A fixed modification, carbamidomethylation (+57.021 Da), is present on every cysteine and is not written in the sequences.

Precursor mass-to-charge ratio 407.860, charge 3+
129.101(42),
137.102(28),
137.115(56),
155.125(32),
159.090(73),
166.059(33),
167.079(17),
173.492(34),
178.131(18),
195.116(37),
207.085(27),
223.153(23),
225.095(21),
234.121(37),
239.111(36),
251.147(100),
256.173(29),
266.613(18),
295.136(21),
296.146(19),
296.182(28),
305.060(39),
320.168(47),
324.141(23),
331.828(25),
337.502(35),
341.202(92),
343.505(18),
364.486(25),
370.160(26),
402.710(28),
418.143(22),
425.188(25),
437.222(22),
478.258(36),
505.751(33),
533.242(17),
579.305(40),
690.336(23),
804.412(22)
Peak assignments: y1 +K(+8) at 155.125; y2 +W at 341.202; y3 +H at 478.258; y4 +T at 579.305; y6 +PQ at 804.412; y6 2+ at 402.710; y8 3+ +HS(ph) at 370.160; b2 +LH at 251.147; b3 +S(ph) at 418.143; y1-H2O at 137.115; y5-NH3 at 690.336; y7-H3PO4 2+ at 437.222; y8-H3PO4 2+ at 505.751; b3-H3PO4 at 320.168; a2 at 223.153; internal-TH at 239.111; internal-HW-CO at 296.146; internal-HS(ph) at 305.060; internal-HW at 324.141; internal-THW at 425.188; imm W at 159.090
Ranking:
1. LHS(ph)PQTHWK(+8) | very high
PTMs: phosphorylation on S3 and a heavy SILAC label on K9; Backbone bonds with an ion: 7 of 8; Protein match: tRNA endonuclease ANKZF1 (ANKZF1, Q9H8Y5); Location: 359-367; Species: Homo sapiens

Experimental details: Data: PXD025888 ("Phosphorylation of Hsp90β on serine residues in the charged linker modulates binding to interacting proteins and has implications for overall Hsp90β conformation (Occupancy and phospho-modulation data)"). The sample was obtained from Homo sapiens. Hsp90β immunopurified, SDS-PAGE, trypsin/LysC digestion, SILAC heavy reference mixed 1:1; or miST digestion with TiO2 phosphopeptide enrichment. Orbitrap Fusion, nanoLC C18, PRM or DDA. What were the spectra measured on? Orbitrap Fusion.